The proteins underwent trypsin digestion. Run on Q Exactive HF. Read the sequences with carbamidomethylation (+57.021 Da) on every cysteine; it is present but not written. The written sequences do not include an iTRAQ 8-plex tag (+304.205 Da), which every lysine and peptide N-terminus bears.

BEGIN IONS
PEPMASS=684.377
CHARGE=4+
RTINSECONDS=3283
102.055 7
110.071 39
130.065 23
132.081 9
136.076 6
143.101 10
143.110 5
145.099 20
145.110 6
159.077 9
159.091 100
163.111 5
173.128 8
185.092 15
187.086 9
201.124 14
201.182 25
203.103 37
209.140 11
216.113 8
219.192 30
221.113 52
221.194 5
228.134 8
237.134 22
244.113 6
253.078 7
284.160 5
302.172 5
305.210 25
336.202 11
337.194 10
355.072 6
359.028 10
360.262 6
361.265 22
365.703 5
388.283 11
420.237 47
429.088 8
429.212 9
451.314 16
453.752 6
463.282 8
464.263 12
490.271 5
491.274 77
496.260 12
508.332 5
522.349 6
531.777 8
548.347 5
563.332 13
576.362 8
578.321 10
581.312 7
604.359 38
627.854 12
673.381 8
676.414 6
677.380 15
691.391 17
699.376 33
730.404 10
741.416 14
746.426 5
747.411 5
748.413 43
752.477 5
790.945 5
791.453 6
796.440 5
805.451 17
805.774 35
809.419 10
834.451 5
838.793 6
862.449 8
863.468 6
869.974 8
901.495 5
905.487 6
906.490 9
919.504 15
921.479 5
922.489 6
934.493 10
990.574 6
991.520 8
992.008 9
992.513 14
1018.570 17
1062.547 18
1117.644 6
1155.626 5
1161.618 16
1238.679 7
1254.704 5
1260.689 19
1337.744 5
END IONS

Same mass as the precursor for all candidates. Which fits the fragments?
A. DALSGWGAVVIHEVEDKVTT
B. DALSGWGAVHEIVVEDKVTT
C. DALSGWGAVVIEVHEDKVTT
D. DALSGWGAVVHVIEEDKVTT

Choice D (DALSGWGAVVHVIEEDKVTT). Matched b and y ions: 16 for A, 15 for B, 16 for C and 20 for D.

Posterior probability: 0.99
Peaks accounted for: W immonium 159.09, b2 491.27, y2 221.11, b1 420.24, b5 748.41, H immonium 110.07, b3 604.36, y2-18 203.10, b17(3+) 805.77, b11(2+) 699.38, intact tag 305.21, int(VH) 237.13, b10 1260.69, b8 1062.55, b4 691.39, b13(2+) 805.45, b9 1161.62, int(EDK) 677.38, int(LS) 201.12, b16(2+) 13C 992.51, int(VH-28) 209.14, int(VVH) 336.20, b6 934.49, b5-18 730.40, b16(2+) 992.01, b7 991.52, b4-18 673.38, a3 576.36, int(GAV) 228.13, int(LS-28) 173.13, b14(2+) 869.97, a2 463.28, y8 1238.68, y1-18 102.06, b18(3+) 838.79, b13-18(2+) 796.44, y4 752.48, y9 1337.74, y3-18 302.17